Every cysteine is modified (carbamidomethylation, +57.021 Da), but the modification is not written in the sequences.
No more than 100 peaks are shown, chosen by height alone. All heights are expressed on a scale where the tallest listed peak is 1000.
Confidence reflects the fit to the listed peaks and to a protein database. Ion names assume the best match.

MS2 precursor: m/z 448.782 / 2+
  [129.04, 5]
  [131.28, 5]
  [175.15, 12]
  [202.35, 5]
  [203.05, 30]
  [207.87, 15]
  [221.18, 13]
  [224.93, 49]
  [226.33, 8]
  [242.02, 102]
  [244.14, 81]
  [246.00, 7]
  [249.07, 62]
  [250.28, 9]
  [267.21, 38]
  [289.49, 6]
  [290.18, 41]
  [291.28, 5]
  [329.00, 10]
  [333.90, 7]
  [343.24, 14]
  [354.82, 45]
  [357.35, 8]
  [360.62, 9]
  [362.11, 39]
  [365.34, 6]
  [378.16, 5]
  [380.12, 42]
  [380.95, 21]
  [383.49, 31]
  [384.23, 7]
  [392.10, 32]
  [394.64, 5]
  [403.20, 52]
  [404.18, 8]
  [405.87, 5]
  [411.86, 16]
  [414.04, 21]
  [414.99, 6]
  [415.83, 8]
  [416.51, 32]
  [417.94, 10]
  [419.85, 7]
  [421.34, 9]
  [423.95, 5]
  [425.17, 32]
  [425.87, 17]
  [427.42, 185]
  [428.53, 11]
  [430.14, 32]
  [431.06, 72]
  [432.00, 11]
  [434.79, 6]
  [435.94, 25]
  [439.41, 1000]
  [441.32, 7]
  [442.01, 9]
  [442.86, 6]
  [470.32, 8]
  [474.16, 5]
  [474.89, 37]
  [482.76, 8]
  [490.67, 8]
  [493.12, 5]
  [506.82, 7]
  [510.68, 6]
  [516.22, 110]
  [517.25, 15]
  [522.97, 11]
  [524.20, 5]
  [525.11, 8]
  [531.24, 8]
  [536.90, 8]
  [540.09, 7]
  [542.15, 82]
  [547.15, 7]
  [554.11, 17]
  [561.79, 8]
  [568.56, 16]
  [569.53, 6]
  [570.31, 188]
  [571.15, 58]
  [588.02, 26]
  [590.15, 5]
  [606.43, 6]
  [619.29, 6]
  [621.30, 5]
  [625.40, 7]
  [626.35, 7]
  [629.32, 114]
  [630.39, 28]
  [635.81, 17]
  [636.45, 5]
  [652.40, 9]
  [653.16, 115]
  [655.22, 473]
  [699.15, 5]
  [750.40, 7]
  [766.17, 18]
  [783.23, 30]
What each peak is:
244.14	y2
414.04	y4
542.15	y5
655.22	y6
783.23	y7
392.10	y7(2+)
242.02	b2
653.16	b6
224.93	b2-NH3
439.41	p-H2O(2+)
414.99	y4 M+1
Proposed peptide: IQIQAVPK (0.98)
PTMs: none
Molecular formula: C41H73N11O11
Calculated monoisotopic mass: 895.5491 Da
Matched intensity: 51%
Bonds covered: 5 of 7
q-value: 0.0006
Taxon: Trichococcus patagoniensis

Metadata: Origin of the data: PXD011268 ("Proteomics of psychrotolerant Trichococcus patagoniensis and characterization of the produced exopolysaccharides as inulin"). The material is from Trichococcus patagoniensis. Sample conditions: strain: DSM 18806T; material: cells; treatment: growth at 0 °C; extract: French press lysate, in-gel tryptic digest; fraction: gel slice c. Enzyme used for proteolysis: trypsin. Instrument: LTQ Orbitrap, CID. Fragment tolerance: 0.5 m/z.